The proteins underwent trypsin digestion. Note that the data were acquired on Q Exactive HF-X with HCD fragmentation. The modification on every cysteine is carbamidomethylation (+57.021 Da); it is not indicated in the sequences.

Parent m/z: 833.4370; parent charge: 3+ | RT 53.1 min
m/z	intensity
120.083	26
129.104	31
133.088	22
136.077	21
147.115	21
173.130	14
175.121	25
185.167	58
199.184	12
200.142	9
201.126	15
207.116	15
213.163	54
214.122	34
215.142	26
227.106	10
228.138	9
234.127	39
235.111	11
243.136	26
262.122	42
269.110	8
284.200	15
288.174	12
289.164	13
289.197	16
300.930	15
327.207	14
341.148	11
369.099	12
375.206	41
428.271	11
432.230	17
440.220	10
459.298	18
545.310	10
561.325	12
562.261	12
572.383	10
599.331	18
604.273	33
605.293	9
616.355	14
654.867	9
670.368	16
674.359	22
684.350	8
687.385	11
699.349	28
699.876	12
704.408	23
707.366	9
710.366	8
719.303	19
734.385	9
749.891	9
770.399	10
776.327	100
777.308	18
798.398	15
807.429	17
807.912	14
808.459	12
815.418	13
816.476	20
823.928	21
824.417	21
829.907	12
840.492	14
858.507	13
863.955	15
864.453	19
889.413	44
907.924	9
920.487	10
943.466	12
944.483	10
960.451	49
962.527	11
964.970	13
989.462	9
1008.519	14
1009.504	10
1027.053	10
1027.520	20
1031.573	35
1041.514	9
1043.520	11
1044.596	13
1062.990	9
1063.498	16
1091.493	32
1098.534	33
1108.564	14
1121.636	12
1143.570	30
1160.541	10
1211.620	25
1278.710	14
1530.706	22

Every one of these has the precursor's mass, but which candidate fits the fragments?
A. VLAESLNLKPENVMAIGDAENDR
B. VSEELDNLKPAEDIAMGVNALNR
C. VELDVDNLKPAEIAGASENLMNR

A (VLAESLNLKPENVMAIGDAENDR). The number of matched b and y ions is 17 for A, 3 for B and 2 for C.

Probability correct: 99%
Marked peaks: 175.121 is y1, 185.167 is a2, 213.163 is b2, 284.200 is b3, 341.148 is int PEN, 440.220 is int PENV, 604.273 is y5, 654.867 is b12^2+, 704.408 is b13^2+, 719.303 is y6, 776.327 is y7, 829.907 is y15^2+, 840.492 is b8, 889.413 is y8, 943.466 is y17^2+, 960.451 is y9, 1043.520 is y19^2+, 1091.493 is y10, 1143.570 is y21^2+, 1530.706 is y14